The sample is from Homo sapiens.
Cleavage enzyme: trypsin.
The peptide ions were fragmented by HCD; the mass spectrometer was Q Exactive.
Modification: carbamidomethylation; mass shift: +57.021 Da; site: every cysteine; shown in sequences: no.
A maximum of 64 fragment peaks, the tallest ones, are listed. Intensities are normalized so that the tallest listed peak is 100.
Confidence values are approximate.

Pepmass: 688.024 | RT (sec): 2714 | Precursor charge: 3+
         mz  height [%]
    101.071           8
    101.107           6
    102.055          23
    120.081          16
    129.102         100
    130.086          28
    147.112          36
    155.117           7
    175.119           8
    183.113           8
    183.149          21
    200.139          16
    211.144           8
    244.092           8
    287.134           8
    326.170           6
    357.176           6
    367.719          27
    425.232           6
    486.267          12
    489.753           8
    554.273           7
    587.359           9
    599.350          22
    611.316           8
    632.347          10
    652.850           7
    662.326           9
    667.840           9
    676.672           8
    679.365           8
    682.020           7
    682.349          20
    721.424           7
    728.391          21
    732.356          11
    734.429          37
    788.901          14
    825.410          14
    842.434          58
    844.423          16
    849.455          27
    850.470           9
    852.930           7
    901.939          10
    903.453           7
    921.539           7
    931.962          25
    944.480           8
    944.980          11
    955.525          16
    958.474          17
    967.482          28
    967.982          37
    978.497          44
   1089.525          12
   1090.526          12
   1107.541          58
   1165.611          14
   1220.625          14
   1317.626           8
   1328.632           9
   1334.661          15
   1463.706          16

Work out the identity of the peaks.
101.071 is imm(Q) | 101.107 is a1 | 102.055 is imm(E) | 120.081 is b3-H2O 2+ | 129.102 is y1-H2O | 130.086 is y1-NH3 | 147.112 is y1 | 183.113 is b2-NH3 | 200.139 is b2 | 244.092 is int EN | 287.134 is int GTQ | 357.176 is int IEN | 367.719 is y6 2+ | 425.232 is y7 2+ | 486.267 is b5 | 489.753 is y8 2+ | 554.273 is y9 2+ | 587.359 is y5 | 599.350 is b6 | 667.840 is y11 2+ | 682.020 is precursor-H2O 3+ | 682.349 is precursor-NH3 3+ | 728.391 is b7 | 732.356 is y12 2+ | 734.429 is y6 | 788.901 is y13 2+ | 825.410 is b8-NH3 | 842.434 is b8 | 844.423 is y14-NH3 2+ | 849.455 is y7 | 852.930 is y14 2+ | 901.939 is b16 2+ | 903.453 is y15 2+ | 931.962 is y16 2+ | 955.525 is b9 | 958.474 is b17 2+ | 967.482 is y17 2+ | 967.982 is y17 2+ isotope | 978.497 is y8 | 1089.525 is y9-H2O | 1090.526 is y9-H2O isotope | 1107.541 is y9 | 1220.625 is y10 | 1328.632 is b12 | 1334.661 is y11 | 1463.706 is y12

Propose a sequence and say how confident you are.
KAGTQIENIEEDFRNGLK, probability 99%